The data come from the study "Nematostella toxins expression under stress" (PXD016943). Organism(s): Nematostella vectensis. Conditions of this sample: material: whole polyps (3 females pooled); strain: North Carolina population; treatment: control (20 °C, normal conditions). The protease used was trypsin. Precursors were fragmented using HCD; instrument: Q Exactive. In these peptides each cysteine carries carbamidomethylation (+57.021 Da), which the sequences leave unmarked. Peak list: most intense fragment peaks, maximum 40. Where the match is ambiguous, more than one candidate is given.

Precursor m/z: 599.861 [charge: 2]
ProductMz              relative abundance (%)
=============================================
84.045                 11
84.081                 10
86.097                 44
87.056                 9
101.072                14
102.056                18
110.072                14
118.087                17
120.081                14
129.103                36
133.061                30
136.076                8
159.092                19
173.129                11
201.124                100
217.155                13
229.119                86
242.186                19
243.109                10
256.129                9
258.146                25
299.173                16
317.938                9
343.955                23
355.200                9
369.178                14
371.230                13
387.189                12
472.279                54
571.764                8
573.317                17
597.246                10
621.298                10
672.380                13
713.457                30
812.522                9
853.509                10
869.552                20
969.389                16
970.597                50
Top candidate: VETGVLKPGTVV
Match confidence: 99%
Not ruled out: none found
Modified residues: none
Elemental formula: C54H95N13O17
Explained intensity: 65%
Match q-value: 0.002
Observed mass: 1197.707 Da
Specificity: one end was not made by the enzyme
Stretches of unproven order: V1-E2, L6-K7, P8-T10
Assigned peaks: a2 (201.12), b2 (229.12), y5 (472.28), y10 (970.60), imm. L/I (86.10), y7 (713.46), TGV internal (258.15), y9 (869.55), LK internal (242.19), imm. E (102.06), y1 (118.09), b4-18 (369.18), y2 (217.16), TGVL internal (371.23), b4 (387.19), imm. E-18 (84.05), imm. K-17 (84.08), y8 (812.52), PGTV internal (355.20), PGT internal (256.13)